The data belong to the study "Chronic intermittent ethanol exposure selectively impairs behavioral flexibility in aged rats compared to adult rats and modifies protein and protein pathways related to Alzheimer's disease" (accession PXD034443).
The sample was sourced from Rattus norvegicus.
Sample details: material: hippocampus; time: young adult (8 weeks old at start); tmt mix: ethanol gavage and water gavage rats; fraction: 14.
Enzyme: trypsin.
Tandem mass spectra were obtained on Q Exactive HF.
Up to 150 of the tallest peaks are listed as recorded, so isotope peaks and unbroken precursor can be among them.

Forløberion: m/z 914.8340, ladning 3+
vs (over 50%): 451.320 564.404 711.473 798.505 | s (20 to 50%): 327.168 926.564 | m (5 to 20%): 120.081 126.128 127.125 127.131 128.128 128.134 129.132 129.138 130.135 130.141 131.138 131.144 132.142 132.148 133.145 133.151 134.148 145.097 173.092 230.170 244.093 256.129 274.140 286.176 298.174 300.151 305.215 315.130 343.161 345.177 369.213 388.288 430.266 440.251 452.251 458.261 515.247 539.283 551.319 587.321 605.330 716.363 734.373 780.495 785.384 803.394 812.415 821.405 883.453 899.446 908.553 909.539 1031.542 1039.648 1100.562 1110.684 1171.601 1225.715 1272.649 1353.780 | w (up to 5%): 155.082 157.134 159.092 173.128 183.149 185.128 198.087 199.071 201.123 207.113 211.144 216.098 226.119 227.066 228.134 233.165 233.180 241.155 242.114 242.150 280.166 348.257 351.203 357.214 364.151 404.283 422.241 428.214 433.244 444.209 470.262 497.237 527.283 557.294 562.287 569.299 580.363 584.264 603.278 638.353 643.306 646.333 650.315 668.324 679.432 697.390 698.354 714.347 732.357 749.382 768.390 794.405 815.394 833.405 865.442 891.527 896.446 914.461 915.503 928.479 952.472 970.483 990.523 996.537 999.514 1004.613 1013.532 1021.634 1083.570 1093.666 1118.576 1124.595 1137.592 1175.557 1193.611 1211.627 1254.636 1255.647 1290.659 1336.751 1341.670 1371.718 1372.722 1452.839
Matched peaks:
120.081,immonium F
126.128,tag reporter
127.125,tag reporter
127.131,tag reporter
128.128,tag reporter
128.134,tag reporter
129.132,tag reporter
129.138,tag reporter
130.135,tag reporter
130.141,tag reporter
131.138,tag reporter
131.144,tag reporter
132.142,tag reporter
132.148,tag reporter
133.145,tag reporter
133.151,tag reporter
134.148,tag reporter
145.097,a2
155.082,b2-H2O
157.134,AL-CO internal
173.092,b2
173.128,LS-CO internal
183.149,PL-CO internal
185.128,AL internal
198.087,QS-H2O internal
201.123,LS internal
211.144,PL internal
216.098,QS internal
228.134,VQ internal
242.150,LQ internal
244.093,QD internal
256.129,b3-H2O
274.140,b3
280.166,SPL-H2O internal
286.176,TAL internal
298.174,SPL internal
305.215,whole tag
315.130,QDA internal
327.168,b4-H2O
343.161,VQD internal
345.177,b4
357.214,ATAL internal
364.151,FES internal
369.213,PLSA internal
428.214,QDAL internal
430.266,a5
433.244,TALF internal
440.251,b5-H2O
444.209,TVQD internal
451.320,y1
458.261,b5
470.262,PLSAT internal
564.404,y2
587.321,b6-H2O
605.330,b6
711.473,y3
716.363,b7-H2O
734.373,b7
780.495,y4-H2O
798.505,y4
803.394,b8-H2O
821.405,b8
908.553,y5-H2O
909.539,y5-NH3
926.564,y5
1013.532,b10-H2O
1021.634,y6-H2O
1031.542,b10
1039.648,y6
1093.666,y7-NH3
1100.562,b11-H2O
1110.684,y7
1118.576,b11
1171.601,b12-H2O
1225.715,y8
1272.649,b13-H2O
1290.659,b13
1336.751,y9-NH3
1353.780,y9
1371.718,b14-H2O
1372.722,b14-H2O 13C
1452.839,y10
Proposed peptide: TATALFESPLSATVQDALQSFLK[+304.2071] (prob. 99%)
Modifications: a TMTpro tag on K23 | Molecular formula: C118[13C]7H201N27[15N]2O39 | Explained intensity: 81% | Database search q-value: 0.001 | Species: Rattus norvegicus